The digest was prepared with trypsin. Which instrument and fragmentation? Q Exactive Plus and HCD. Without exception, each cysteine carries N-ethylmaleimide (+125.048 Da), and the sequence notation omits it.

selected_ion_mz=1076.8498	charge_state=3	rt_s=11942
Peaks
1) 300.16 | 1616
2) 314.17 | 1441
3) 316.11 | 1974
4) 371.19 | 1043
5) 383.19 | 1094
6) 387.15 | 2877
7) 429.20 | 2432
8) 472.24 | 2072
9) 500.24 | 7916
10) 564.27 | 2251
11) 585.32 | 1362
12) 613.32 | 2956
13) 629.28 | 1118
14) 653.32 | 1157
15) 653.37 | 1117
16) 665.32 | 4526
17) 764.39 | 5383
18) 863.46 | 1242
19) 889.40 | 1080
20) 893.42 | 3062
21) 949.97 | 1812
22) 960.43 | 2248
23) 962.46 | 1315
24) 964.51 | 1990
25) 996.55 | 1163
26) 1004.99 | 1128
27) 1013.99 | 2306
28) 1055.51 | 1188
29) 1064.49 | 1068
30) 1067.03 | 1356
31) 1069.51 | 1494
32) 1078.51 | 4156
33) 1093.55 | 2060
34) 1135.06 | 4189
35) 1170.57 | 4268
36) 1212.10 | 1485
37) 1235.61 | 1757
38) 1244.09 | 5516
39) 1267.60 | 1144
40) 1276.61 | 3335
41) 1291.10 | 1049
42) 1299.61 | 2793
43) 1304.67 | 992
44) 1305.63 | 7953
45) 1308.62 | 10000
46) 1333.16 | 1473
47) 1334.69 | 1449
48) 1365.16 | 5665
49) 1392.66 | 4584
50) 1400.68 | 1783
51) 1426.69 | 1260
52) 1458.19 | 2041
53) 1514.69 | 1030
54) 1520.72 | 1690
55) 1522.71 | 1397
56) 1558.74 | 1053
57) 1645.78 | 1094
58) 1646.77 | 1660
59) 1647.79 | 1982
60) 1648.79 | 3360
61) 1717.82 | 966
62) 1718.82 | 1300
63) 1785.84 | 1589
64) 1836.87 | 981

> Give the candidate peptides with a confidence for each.
1. IAEDAIEM(ox)ALEQLHQQSPDETVVTSTSNR | 0.99

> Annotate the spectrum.
y23++ at 1308.62, y12+ at 1305.63, b5+ at 500.24, y24++ at 1365.16, y22++ at 1244.09, y7+ at 764.39, y13+ at 1392.66, y6+ at 665.32, y21++ at 1170.57, y20++ at 1135.06, y19++ at 1078.51, y15+ at 1648.79, y23-CH4SO++ at 1276.61, y16++ at 893.42, b6+ at 613.32, internal AEDA at 387.15, y23-H2O++ at 1299.61, b4+ at 429.20, y18++ at 1013.99, y5+ at 564.27, b9+ at 960.43, a5+ at 472.24, y10+ at 1093.55, y26++ at 1458.19, y9+ at 964.51, internal AED at 316.11, y17++ at 949.97, y25++ at 1400.68, y14+ at 1520.72, internal DAI at 300.16, y16+ at 1785.84, y19-H2O++ at 1069.51, y22-CH4SO++ at 1212.10, y24-CH4SO++ at 1333.16, b3+ at 314.17, y27++ at 1522.71, a6+ at 585.32, b17++ at 962.46, y8+ at 863.46, b10-H2O+ at 1055.51, y12++ at 653.32, y18-H2O++ at 1004.99, b8+ at 889.40, internal LEQ at 371.19, b16+ at 1836.87